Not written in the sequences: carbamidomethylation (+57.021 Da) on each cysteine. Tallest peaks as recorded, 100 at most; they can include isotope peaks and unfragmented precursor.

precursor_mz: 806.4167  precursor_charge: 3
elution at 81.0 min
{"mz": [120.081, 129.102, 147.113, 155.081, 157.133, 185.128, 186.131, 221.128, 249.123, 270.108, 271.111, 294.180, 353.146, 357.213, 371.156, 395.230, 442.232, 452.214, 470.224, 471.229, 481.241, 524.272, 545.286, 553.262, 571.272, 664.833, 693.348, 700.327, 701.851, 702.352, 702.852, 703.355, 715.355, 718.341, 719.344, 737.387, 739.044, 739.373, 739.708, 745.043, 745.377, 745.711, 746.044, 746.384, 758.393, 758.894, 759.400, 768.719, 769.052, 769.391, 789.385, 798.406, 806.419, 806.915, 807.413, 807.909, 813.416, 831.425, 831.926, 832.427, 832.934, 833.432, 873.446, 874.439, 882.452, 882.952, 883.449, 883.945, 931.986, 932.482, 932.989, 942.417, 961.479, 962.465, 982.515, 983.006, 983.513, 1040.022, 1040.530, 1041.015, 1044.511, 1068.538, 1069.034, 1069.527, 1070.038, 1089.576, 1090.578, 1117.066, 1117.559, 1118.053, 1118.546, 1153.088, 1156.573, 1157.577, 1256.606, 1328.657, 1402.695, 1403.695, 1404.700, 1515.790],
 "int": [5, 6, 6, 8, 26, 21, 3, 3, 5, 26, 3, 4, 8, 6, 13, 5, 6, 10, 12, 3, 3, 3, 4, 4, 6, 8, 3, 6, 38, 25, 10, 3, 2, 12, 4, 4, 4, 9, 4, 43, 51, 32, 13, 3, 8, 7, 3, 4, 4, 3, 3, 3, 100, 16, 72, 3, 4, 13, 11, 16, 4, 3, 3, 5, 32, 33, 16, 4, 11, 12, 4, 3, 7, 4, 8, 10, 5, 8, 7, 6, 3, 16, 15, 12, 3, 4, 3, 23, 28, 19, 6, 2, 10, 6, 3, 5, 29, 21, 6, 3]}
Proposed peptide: IAPGDTVTFIPTDKSHNVETFK (confidence 0.99)
Modifications: none
Monoisotopic mass: 2416.2274 Da
Precursor error: +0.3 ppm
Matched intensity: 77%
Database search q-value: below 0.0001
Observed mass: 2416.228 Da
Residues whose order the peaks leave open: T8-F9, P11-D13, N17-V18
Fragment annotation:
ion	m/z
y1	147.113
y2	294.180
y3	395.230
y4	524.272
y6	737.387
y7	874.439
y8	961.479
y8++	481.241
y9	1089.576
y9++	545.286
y12	1402.695
y12++	701.851
y13	1515.790
y13++	758.393
y15++	882.452
y16++	931.986
y17++	982.515
y18++	1040.022
y19++	1068.538
y20++	1117.066
y20+++	745.043
y21+++	768.719
b2	185.128
b13	1328.657
y1-H2O	129.102
y12-NH3++	693.348
y15-H2O++	873.446
b16-NH3++	832.427
a2	157.133
p+++	806.419
int PG	155.081
int TF-CO	221.128
int TF	249.123
int PGD	270.108
int PGDT	371.156
int PTDK	442.232
int PGDTV	470.224
int PGDTVT	571.272
imm(F)	120.081
b2 isotope	186.131
int PGD isotope	271.111
int PGDTV isotope	471.229
y12++ isotope	702.352
y12++ 2nd isotope	702.852
y12++ 3rd isotope	703.355
y20+++ isotope	745.377
y20+++ 2nd isotope	745.711
y20+++ 3rd isotope	746.044
y13++ isotope	758.894
y13++ 2nd isotope	759.400
y21+++ isotope	769.052
y21+++ 2nd isotope	769.391
b16-NH3++ isotope	832.934
b16-NH3++ 2nd isotope	833.432
y15++ isotope	882.952
y15++ 2nd isotope	883.449
y15++ 3rd isotope	883.945
y16++ isotope	932.482
y16++ 2nd isotope	932.989
y18++ isotope	1040.530
y19++ isotope	1069.034
y19++ 2nd isotope	1069.527
y19++ 3rd isotope	1070.038
y9 isotope	1090.578
y20++ isotope	1117.559
y20++ 2nd isotope	1118.053
y20++ 3rd isotope	1118.546
y12 isotope	1403.695
y12 2nd isotope	1404.700

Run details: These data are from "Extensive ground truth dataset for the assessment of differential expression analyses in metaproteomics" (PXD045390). Proteins were proteolysed with trypsin. Measured on Orbitrap Exploris 480 (HCD).